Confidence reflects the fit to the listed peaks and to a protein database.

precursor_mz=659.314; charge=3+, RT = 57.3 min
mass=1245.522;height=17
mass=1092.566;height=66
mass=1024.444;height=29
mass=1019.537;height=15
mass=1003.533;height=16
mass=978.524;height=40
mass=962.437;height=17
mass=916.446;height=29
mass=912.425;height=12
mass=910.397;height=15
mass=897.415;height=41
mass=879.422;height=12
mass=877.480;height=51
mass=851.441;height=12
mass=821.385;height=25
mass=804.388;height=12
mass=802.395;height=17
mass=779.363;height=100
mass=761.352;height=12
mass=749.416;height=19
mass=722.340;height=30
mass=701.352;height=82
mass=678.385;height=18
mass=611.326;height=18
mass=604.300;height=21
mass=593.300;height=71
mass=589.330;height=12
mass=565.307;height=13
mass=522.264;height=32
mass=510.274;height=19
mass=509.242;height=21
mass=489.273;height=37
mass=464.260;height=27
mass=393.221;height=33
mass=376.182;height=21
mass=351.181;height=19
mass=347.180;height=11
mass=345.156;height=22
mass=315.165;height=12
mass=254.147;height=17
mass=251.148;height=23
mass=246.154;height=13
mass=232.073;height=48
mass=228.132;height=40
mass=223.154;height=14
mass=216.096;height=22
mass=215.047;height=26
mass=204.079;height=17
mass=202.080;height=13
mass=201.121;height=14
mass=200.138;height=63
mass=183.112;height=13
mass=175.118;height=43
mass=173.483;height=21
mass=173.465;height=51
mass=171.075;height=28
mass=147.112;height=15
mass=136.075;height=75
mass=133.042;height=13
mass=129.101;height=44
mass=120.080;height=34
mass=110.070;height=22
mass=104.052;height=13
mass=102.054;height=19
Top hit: HLNVFGNDYNTPDGTGVR, probability 0.99
Modifications: none | Theoretical neutral mass: 1974.9184 Da | Cleavages seen: 10 of 17 | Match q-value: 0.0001 | Source protein: Cytospin-A (ROHU_018132, A0A498NCD2) | Location: 807-824 | Organism: Labeo rohita | Neutral mass: 1974.920 Da
Peaks accounted for: 175.118 -> y1 +R, 489.273 -> y5, 604.300 -> y6 +D, 701.352 -> y7 +P, 351.181 -> y7++, 802.395 -> y8 +T, 916.446 -> y9 +N, 251.148 -> b2 +HL, 464.260 -> b4 +NV, 611.326 -> b5 +F, 897.415 -> b8 +GND, 347.180 -> b3-H2O, 223.154 -> a2, 216.096 -> int(GTG), 315.165 -> int(GTGV), 110.070 -> immonium H, 120.080 -> immonium F, 136.075 -> immonium Y

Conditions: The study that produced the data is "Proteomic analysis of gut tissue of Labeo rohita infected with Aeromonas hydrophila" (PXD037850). Organism of origin: Labeo rohita. Experimental condition: material: intestine tissue; treatment: vehicle (PBS injection); time: 48 hours post infection. Enzyme: trypsin. Instrument = Orbitrap Fusion; fragmentation = HCD.